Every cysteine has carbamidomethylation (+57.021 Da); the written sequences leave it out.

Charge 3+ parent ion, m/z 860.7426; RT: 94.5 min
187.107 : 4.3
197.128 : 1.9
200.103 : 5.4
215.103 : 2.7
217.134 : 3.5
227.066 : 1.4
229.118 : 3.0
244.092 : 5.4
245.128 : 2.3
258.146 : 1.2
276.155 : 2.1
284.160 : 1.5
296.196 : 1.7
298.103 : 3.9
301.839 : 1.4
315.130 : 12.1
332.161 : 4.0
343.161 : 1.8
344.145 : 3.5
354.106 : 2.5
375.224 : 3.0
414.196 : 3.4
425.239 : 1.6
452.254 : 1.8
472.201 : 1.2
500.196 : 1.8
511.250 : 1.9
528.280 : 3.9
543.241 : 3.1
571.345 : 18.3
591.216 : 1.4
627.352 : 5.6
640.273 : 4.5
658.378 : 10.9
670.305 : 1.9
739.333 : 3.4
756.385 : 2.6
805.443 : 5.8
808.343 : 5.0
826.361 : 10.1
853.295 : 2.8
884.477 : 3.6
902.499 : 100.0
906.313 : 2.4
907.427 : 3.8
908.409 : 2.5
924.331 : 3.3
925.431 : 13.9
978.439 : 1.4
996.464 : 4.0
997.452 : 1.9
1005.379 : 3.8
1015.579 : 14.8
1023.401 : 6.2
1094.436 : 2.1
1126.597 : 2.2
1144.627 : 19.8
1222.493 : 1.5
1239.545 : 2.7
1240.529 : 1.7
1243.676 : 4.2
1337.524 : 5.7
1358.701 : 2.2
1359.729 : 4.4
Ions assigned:
- 276.16: y2 +EK
- 375.22: y3 +V
- 571.35: y5 +PV
- 658.38: y6 +S
- 805.44: y7 +F
- 902.50: y8 +P
- 1015.58: y9 +L
- 1144.63: y10 +E
- 1243.68: y11 +V
- 1358.70: y12 +D
- 187.11: b2 +SV
- 354.11: b3 +S[Phospho]
- 853.30: b8
- 924.33: b9 +A
- 1023.40: b10 +V
- 1094.44: b11 +A
- 1222.49: b12 +Q
- 1337.52: b13 +D
- 258.15: y2-H2O
- 884.48: y8-H2O
- 511.25: b6-H3PO4
- 591.22: b6-H2O
- 826.36: b9-H3PO4
- 906.31: b9-H2O
- 925.43: b10-H3PO4
- 1005.38: b10-H2O
- 996.46: b11-H3PO4
- 1239.55: b13-H3PO4
- 197.13: internal-PV
- 200.10: internal-AQ
- 215.10: internal-DV
- 217.13: internal-PF-CO
- 229.12: internal-VE
- 244.09: internal-QD
- 245.13: internal-PF
- 284.16: internal-SPV
- 296.20: internal-PVV
- 315.13: internal-AQD
- 332.16: internal-PFS
- 343.16: internal-QDV
- 344.15: internal-DVE
- 414.20: internal-VAQD
- 425.24: internal-PVVE
- 472.20: internal-QDVE
- 500.20: internal-PSAED
- 528.28: internal-PFSPV
- 627.35: internal-PFSPVV
Possible sequences:
1. SVS[Phospho]PSAEDAVAQDVELPFSPVVEK (95%)
Modifications: phosphorylation on S3
Elemental formula: C110H175N26O43P
Calculated monoisotopic mass: 2579.2044 Da
Precursor mass error: +0.6 ppm
Backbone bonds with an ion: 16 of 23
Taxon: Sordaria macrospora
Precursor neutral mass: 2579.206 Da
Order taken from the database: S1-V2, P4-D8, P20-V21, E23-K24

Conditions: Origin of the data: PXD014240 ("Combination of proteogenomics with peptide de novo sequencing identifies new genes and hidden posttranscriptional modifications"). Taxonomy: Sordaria macrospora. Recorded for this sample: strain: R19027 (wild type); genotype: wild type; genome: PRJNA391581; material: mycelium; time: 7 days; medium: BMM liquid medium; method: trypsin digestion, pH 8. The proteins underwent trypsin digestion.